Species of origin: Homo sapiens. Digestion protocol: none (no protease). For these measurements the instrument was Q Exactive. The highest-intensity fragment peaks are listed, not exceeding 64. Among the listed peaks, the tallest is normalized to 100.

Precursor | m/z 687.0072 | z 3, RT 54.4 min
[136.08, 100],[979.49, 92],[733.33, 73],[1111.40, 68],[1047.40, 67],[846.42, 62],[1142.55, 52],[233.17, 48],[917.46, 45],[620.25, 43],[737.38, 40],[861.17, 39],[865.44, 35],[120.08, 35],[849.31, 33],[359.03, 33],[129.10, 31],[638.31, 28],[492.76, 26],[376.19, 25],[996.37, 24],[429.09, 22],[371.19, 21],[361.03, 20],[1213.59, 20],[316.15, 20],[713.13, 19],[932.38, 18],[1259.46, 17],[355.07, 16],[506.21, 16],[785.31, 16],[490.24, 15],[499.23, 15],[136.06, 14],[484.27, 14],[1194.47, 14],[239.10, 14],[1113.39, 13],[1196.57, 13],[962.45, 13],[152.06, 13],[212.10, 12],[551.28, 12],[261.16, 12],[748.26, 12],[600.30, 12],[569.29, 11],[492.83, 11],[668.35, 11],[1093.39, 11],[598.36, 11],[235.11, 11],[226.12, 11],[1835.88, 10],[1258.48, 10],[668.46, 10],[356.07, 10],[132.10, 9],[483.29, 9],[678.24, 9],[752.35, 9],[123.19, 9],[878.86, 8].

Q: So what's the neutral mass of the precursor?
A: 2058.000 Da, i.e. (m/z − 1.00728) × 3.

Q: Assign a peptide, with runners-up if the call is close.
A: LPNPSEVQNYAILNKEDD [firm, 99%]

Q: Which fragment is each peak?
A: y4 (506.21); y5 (620.25); y6 (733.33); y7 (846.42); y8 (917.46); b6 (638.31); b7 (737.38); b8 (865.44); b9 (979.49); b10 (1142.55); b11 (1213.59); b9-NH3 (962.45); b11-NH3 (1196.57); PN internal (212.10); YA internal (235.11); SEV internal (316.15); imm. Y (136.08)

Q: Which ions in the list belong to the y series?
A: y4, y5, y6, y7 and y8.

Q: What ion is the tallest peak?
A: It is imm. Y at m/z 136.08: the immonium ion of tyrosine.

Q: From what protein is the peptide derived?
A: Elongation factor G, mitochondrial (GFM1, Q96RP9), residues 317 to 334.

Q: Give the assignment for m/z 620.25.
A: The m/z 620.25 peak is y5, meaning the last 5 residues (NKEDD), charge 1+.